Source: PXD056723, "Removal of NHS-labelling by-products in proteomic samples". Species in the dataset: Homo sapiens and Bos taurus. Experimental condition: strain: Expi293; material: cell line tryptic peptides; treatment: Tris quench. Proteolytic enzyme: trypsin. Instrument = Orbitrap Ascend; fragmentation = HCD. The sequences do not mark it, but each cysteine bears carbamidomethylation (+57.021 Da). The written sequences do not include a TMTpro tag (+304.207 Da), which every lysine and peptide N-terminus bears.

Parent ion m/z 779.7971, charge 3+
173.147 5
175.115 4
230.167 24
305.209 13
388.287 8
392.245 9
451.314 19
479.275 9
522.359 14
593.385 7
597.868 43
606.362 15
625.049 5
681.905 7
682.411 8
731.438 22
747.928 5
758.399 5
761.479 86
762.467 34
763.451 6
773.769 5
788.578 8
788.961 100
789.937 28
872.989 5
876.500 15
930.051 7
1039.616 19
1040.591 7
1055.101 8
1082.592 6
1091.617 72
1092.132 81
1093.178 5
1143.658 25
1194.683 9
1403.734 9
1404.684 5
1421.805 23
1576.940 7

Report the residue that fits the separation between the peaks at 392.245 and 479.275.
The peaks are 87.030 apart, matching serine (S) with residue mass 87.032.

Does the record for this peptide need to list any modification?
The answer is no.

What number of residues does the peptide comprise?
Number of residues: 15.

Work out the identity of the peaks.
{"intact tag": 305.209, "b1": 392.245, "y1": 451.314, "b2": 479.275, "y2": 522.359, "y3": 593.385, "b6^2": 597.868, "b8^2": 681.905, "b8^2 13C": 682.411, "b9^2": 731.438, "y5": 761.479, "b10^2": 788.961, "b12^2": 872.989, "y6": 876.500, "y13^2": 930.051, "y9": 1143.658, "b10": 1576.940}

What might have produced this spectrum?
SSPSVKPAVDPAAAK, probability 0.99